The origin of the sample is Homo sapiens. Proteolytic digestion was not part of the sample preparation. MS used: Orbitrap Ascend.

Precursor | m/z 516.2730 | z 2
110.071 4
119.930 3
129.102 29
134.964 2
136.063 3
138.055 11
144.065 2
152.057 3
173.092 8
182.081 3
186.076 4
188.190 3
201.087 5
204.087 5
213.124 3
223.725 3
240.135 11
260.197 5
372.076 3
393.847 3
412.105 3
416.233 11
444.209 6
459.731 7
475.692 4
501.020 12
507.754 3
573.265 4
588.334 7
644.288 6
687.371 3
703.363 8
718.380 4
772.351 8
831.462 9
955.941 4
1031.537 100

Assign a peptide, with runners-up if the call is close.
AEKDAEQKI, 99%

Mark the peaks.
{"173.092": "a2", "201.087": "b2", "260.197": "y2", "416.233": "y7++", "444.209": "b4", "507.754": "prec-NH3++", "588.334": "y5", "644.288": "b6", "703.363": "y6", "772.351": "b7", "831.462": "y7", "1031.537": "prec"}

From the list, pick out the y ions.
y2, y5, y6 and y7.

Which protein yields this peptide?
Coiled-coil domain-containing protein 174 (CCDC174, Q6PII3), residues 65 to 73.

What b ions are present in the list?
b2, b4, b6 and b7.

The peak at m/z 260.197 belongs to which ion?
The ion observed at m/z 260.197 is y2. It represents the last 2 residues (KI), charge 1+.